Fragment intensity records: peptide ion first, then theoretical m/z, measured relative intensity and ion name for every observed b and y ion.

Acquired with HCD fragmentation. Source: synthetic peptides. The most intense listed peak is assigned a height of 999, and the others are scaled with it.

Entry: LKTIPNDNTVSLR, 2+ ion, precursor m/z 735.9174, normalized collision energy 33
mass=175.119, height=50 [y(1)]
mass=242.186, height=182 [b(2)]
mass=288.203, height=5 [y(2)]
mass=343.234, height=166 [b(3)]
mass=375.235, height=18 [y(3)]
mass=456.318, height=60 [b(4)]
mass=474.303, height=11 [y(4)]
mass=508.262, height=73 [y(9)²⁺]
mass=564.804, height=13 [y(10)²⁺]
mass=575.351, height=10 [y(5)]
mass=679.375, height=55 [y(12)²⁺]
mass=689.394, height=93 [y(6)]
mass=804.421, height=21 [y(7)]
mass=918.464, height=34 [y(8)]
mass=1015.517, height=999 [y(9)]
mass=1128.601, height=86 [y(10)]
mass=1229.648, height=228 [y(11)]

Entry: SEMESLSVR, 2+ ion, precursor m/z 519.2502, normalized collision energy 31
mass=175.119, height=98 [y(1)]
mass=217.082, height=786 [b(2)]
mass=274.187, height=40 [y(2)]
mass=348.122, height=120 [b(3)]
mass=361.219, height=270 [y(3)]
mass=411.213, height=42 [y(7)²⁺]
mass=474.303, height=191 [y(4)]
mass=477.165, height=23 [b(4)]
mass=561.336, height=778 [y(5)]
mass=564.197, height=9 [b(5)]
mass=690.378, height=692 [y(6)]
mass=821.419, height=999 [y(7)]
mass=950.461, height=11 [y(8)]

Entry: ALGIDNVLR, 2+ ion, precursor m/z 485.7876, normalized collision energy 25
mass=175.119, height=34 [y(1)]
mass=185.128, height=335 [b(2)]
mass=242.150, height=139 [b(3)]
mass=288.203, height=36 [y(2)]
mass=308.674, height=1 [y(5)²⁺]
mass=355.234, height=32 [b(4)]
mass=365.216, height=16 [y(6)²⁺]
mass=387.271, height=17 [y(3)]
mass=393.727, height=29 [y(7)²⁺]
mass=450.269, height=126 [y(8)²⁺]
mass=470.261, height=9 [b(5)]
mass=501.314, height=72 [y(4)]
mass=584.304, height=1 [b(6)]
mass=616.341, height=386 [y(5)]
mass=683.372, height=5 [b(7)]
mass=729.425, height=76 [y(6)]
mass=786.447, height=999 [y(7)]
mass=796.456, height=2 [b(8)]
mass=899.531, height=10 [y(8)]

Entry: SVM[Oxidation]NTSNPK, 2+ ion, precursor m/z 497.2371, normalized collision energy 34
mass=147.113, height=214 [y(1)]
mass=187.108, height=657 [b(2)]
mass=244.166, height=837 [y(2)]
mass=334.143, height=145 [b(3)]
mass=358.208, height=183 [y(3)]
mass=404.187, height=224 [y(7)²⁺]
mass=445.241, height=369 [y(4)]
mass=453.721, height=82 [y(8)²⁺]
mass=546.288, height=381 [y(5)]
mass=660.331, height=910 [y(6)]
mass=807.367, height=999 [y(7)]

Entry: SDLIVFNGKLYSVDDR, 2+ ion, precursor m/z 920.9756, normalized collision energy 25
mass=175.119, height=352 [y(1)]
mass=203.066, height=22 [b(2)]
mass=290.146, height=859 [y(2)]
mass=316.150, height=999 [b(3)]
mass=405.173, height=145 [y(3)]
mass=429.234, height=831 [b(4)]
mass=504.241, height=88 [y(4)]
mass=528.303, height=456 [b(5)]
mass=583.794, height=44 [y(10)²⁺]
mass=591.273, height=351 [y(5)]
mass=657.328, height=382 [y(11)²⁺]
mass=675.371, height=161 [b(6)]
mass=706.862, height=662 [y(12)²⁺]
mass=754.337, height=335 [y(6)]
mass=763.404, height=307 [y(13)²⁺]
mass=789.414, height=62 [b(7)]
mass=819.946, height=741 [y(14)²⁺]
mass=846.436, height=44 [b(8)]
mass=867.421, height=411 [y(7)]
mass=877.460, height=62 [y(15)²⁺]
mass=974.531, height=58 [b(9)]
mass=995.516, height=117 [y(8)]
mass=1052.537, height=400 [y(9)]
mass=1087.615, height=171 [b(10)]
mass=1166.580, height=459 [y(10)]
mass=1250.678, height=159 [b(11)]
mass=1313.648, height=746 [y(11)]
mass=1412.717, height=457 [y(12)]
mass=1436.778, height=30 [b(13)]
mass=1525.801, height=31 [y(13)]
mass=1551.805, height=276 [b(14)]
mass=1666.832, height=78 [b(15)]

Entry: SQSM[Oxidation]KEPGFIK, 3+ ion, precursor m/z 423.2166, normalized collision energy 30
mass=147.113, height=456 [y(1)]
mass=216.098, height=329 [b(2)]
mass=260.197, height=225 [y(2)]
mass=281.173, height=267 [y(5)²⁺]
mass=354.155, height=18 [b(6)²⁺]
mass=407.265, height=66 [y(3)]
mass=409.742, height=66 [y(7)²⁺]
mass=450.165, height=15 [b(4)]
mass=464.287, height=195 [y(4)]
mass=483.260, height=98 [y(8)²⁺]
mass=526.776, height=281 [y(9)²⁺]
mass=561.340, height=999 [y(5)]
mass=690.382, height=112 [y(6)]
mass=707.303, height=46 [b(6)]
mass=818.477, height=191 [y(7)]